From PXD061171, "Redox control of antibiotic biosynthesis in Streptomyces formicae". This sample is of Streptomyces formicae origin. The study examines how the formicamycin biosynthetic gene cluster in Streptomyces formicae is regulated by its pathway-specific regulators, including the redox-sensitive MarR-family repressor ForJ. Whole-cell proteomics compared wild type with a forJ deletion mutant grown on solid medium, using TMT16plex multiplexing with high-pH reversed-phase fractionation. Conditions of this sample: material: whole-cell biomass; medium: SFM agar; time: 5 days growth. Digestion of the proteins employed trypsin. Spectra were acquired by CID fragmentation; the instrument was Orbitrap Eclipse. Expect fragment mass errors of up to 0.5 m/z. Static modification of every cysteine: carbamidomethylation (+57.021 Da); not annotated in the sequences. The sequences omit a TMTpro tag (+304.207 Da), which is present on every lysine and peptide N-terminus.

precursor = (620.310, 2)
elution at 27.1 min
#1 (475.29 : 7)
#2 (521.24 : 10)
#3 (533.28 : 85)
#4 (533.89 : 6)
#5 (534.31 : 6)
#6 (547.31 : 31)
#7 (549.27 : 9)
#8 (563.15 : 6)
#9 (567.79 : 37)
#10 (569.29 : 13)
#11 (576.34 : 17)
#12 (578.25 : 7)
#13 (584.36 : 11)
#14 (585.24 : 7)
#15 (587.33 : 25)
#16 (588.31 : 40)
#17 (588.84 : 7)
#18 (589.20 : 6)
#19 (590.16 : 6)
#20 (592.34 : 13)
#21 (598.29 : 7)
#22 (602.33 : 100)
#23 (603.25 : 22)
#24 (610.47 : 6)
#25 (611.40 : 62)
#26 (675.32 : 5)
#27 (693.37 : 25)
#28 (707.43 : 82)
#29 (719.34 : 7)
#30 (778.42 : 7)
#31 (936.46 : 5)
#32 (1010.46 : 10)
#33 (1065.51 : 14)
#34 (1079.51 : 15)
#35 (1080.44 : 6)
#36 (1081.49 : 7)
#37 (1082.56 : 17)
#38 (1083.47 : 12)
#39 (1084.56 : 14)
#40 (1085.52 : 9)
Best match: SEADASAER [confident]
Modifications: only the fixed ones
Molecular formula: C43[13C]7H83N13[15N]2O21
Intensity explained: 37%
Backbone bonds with an ion: 6 of 8
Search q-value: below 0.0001
Precursor neutral mass: 1238.605 Da
Marked peaks:
#1 (475.29 : 7) [unassigned]
#2 (521.24 : 10) [b(2)+]
#3 (533.28 : 85) [y(5)+]
#4 (533.89 : 6) [unassigned]
#5 (534.31 : 6) [unassigned]
#6 (547.31 : 31) [unassigned]
#7 (549.27 : 9) [unassigned]
#8 (563.15 : 6) [unassigned]
#9 (567.79 : 37) [unassigned]
#10 (569.29 : 13) [unassigned]
#11 (576.34 : 17) [unassigned]
#12 (578.25 : 7) [unassigned]
#13 (584.36 : 11) [unassigned]
#14 (585.24 : 7) [unassigned]
#15 (587.33 : 25) [unassigned]
#16 (588.31 : 40) [unassigned]
#17 (588.84 : 7) [unassigned]
#18 (589.20 : 6) [unassigned]
#19 (590.16 : 6) [unassigned]
#20 (592.34 : 13) [b(3)+]
#21 (598.29 : 7) [unassigned]
#22 (602.33 : 100) [unassigned]
#23 (603.25 : 22) [unassigned]
#24 (610.47 : 6) [unassigned]
#25 (611.40 : 62) [parent-H2O++]
#26 (675.32 : 5) [unassigned]
#27 (693.37 : 25) [unassigned]
#28 (707.43 : 82) [b(4)+]
#29 (719.34 : 7) [y(7)+]
#30 (778.42 : 7) [b(5)+]
#31 (936.46 : 5) [b(7)+]
#32 (1010.46 : 10) [unassigned]
#33 (1065.51 : 14) [b(8)+]
#34 (1079.51 : 15) [unassigned]
#35 (1080.44 : 6) [unassigned]
#36 (1081.49 : 7) [unassigned]
#37 (1082.56 : 17) [unassigned]
#38 (1083.47 : 12) [unassigned]
#39 (1084.56 : 14) [unassigned]
#40 (1085.52 : 9) [unassigned]